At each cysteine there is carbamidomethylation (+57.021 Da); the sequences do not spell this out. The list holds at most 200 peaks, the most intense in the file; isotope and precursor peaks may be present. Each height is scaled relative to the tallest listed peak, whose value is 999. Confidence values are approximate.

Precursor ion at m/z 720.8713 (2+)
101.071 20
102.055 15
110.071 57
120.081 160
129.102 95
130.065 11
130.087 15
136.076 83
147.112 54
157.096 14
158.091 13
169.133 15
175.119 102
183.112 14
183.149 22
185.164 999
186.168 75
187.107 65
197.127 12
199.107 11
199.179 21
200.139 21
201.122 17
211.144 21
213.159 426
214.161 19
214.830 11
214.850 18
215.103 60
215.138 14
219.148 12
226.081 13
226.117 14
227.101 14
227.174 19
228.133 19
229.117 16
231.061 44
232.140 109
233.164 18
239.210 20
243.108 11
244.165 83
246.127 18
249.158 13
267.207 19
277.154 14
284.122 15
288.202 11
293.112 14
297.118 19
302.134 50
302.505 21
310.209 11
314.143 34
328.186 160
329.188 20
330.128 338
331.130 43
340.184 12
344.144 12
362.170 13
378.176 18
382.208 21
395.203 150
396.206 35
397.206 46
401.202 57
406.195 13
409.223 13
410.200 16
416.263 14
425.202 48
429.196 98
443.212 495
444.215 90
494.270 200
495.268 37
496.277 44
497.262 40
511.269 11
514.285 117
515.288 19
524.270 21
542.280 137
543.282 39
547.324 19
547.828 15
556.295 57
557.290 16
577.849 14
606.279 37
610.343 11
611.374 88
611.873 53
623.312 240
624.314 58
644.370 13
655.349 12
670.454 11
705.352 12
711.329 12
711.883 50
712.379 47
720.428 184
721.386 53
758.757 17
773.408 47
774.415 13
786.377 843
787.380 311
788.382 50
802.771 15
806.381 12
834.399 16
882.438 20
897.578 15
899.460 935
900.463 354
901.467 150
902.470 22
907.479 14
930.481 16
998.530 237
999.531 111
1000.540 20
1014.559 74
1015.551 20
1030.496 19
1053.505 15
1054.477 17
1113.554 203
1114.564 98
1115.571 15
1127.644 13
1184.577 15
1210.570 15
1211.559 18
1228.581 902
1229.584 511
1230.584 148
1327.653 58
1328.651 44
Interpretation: LVDDVIYEVYGR (0.99)
PTMs: none; Formula: C66H101N15O21; Calculated monoisotopic mass: 1439.7296 Da; Explained intensity: 80%; Backbone bonds with an ion: 11 of 11; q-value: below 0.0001; Protein's organism: Nasonia vitripennis
Explained peaks:
- y1+, 175.119
- y2+, 232.140
- y3+, 395.203
- y4+, 494.270
- y5+, 623.312
- y6+, 786.377
- y7+, 899.460
- y8+, 998.530
- y9+, 1113.554
- y10+, 1228.581
- y11+, 1327.653
- b2+, 213.159
- b3+, 328.186
- b4+, 443.212
- b5+, 542.280
- y1-NH3+, 158.091
- y3-NH3+, 378.176
- y7-NH3+, 882.438
- y10-H2O+, 1210.570
- y10-NH3+, 1211.559
- b4-H2O+, 425.202
- b5-H2O+, 524.270
- a2+, 185.164
- a5+, 514.285
- int VD-CO, 187.107
- int EV-CO, 201.122
- int VD, 215.103
- int EV, 229.117
- int DD, 231.061
- int IY-CO, 249.158
- int IY, 277.154
- int YE, 293.112
- int VDD, 330.128
- int IYE, 406.195
- int VDDV, 429.196
- E immonium, 102.055
- Y immonium, 136.076
- a2+ isotope, 186.168
- b2+ isotope, 214.161
- b3+ isotope, 329.188
- int VDD isotope, 331.130
- y3+ isotope, 396.206
- b4+ isotope, 444.215
- a5+ isotope, 515.288
- b5+ isotope, 543.282
- y5+ isotope, 624.314
- y6+ isotope, 787.380
- y6+ 2nd isotope, 788.382
- y7+ isotope, 900.463
- y7+ 2nd isotope, 901.467
- y7+ 3rd isotope, 902.470
- y8+ isotope, 999.531
- y8+ 2nd isotope, 1000.540
- y9+ isotope, 1114.564
- y9+ 2nd isotope, 1115.571
- y10+ isotope, 1229.584
- y10+ 2nd isotope, 1230.584
- y11+ isotope, 1328.651

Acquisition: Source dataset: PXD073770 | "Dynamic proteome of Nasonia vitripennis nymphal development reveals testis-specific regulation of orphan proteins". The sample material stems from Nasonia vitripennis. Proteins were digested with trypsin. Note that the instrument was Q Exactive HF.